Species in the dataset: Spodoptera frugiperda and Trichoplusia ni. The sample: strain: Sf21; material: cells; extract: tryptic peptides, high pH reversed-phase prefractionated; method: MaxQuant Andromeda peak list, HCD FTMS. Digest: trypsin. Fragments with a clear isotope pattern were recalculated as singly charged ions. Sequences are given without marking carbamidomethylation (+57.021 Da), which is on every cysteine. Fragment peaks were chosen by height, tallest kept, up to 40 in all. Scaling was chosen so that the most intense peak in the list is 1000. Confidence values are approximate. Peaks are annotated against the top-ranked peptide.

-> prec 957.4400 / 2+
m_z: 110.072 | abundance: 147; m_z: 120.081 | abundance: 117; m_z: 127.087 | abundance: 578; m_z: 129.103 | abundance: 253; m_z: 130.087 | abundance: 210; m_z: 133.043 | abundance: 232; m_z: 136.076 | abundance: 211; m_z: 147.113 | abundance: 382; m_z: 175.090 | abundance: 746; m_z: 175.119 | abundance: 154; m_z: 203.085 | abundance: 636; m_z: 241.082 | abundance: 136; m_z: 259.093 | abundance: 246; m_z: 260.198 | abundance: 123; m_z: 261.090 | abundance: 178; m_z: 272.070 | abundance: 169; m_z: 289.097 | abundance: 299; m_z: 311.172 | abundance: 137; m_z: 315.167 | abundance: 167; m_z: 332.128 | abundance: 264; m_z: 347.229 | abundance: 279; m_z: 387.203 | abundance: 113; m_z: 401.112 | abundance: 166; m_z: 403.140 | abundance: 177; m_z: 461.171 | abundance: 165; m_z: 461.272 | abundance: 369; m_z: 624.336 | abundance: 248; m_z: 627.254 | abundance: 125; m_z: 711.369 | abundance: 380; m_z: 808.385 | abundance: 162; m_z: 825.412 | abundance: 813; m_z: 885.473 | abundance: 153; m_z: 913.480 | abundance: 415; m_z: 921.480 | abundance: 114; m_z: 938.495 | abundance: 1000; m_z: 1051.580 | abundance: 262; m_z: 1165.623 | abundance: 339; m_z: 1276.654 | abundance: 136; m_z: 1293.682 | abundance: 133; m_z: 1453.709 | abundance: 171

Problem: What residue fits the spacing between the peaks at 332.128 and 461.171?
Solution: The step is 129.043; glutamate (E) has residue mass 129.043 and matches it.

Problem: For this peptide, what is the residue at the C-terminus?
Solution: Residue: lysine (K).

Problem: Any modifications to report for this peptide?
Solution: No modification to report.

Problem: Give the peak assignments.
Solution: 938.495 y8; 825.412 y7; 175.090 a2; 203.085 b2; 147.113 y1; 711.369 y6; 461.272 y4; 1165.623 y10; 289.097 internal CQ; 347.229 y3; 332.128 b3; 1051.580 y9; 129.103 y1-18; 624.336 y5; 259.093 internal EE; 133.043 immonium C(cam); 136.076 immonium Y; 130.087 y1-17; 261.090 internal ME; 403.140 internal CQN; 1453.709 y12; 315.167 internal INS; 461.171 b4; 808.385 y7-17; 241.082 internal EE-18; 1276.654 y11-17; 1293.682 y11; 260.198 y2

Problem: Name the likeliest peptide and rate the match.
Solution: AMEECQNIINSYNSIK
Match confidence: 0.99

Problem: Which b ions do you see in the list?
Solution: b2, b3 and b4.

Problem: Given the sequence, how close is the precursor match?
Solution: Expected m/z 957.4402; deviation -0.2 ppm.

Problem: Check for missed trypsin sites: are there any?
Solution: None were missed.

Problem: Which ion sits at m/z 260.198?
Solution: m/z 260.198 is due to y2, that is, the last 2 residues (IK), charge 1+.